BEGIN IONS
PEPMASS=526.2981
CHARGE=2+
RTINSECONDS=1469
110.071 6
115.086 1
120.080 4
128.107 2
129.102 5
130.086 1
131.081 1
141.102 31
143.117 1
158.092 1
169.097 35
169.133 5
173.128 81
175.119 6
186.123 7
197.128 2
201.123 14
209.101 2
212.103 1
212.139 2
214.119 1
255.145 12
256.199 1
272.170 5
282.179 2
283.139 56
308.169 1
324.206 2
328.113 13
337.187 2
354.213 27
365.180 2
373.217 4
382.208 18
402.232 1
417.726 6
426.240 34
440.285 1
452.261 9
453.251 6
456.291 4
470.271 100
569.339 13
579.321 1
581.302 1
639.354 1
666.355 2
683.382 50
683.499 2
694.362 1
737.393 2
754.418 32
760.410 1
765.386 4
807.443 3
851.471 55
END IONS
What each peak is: 175.119 y1+; 272.170 y2+; 373.217 y3+; 470.271 y4+; 569.339 y5+; 683.382 y6+; 754.418 y7+; 851.471 y8+; 426.240 y8++; 201.123 b2+; 158.092 y1-NH3+; 255.145 y2-NH3+; 452.261 y4-H2O+; 666.355 y6-NH3+; 737.393 y7-NH3+; 417.726 y8-NH3++; 173.128 a2+; 141.102 internal PA-CO; 169.097 internal PA; 169.133 internal VP-CO; 186.123 internal NV-CO; 197.128 internal VP; 214.119 internal NV; 282.179 internal LPA; 283.139 internal PAN; 382.208 internal PANV
Assignment: SLPANVPTPR [99%]
PTMs: none
Chemical formula: C46H78N14O14
Precursor mass error: -0.5 ppm
Share of listed intensity explained: 85%
Backbone bonds with an ion: 8 of 9
Organism: Homo sapiens

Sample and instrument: The specimen is from Homo sapiens. Sample conditions: run type: fraction series; strain: MHCC97H; material: cells; health: hepatocellular carcinoma; method: Q Exactive, data-dependent LC-MS/MS. How were the ions fragmented? By HCD.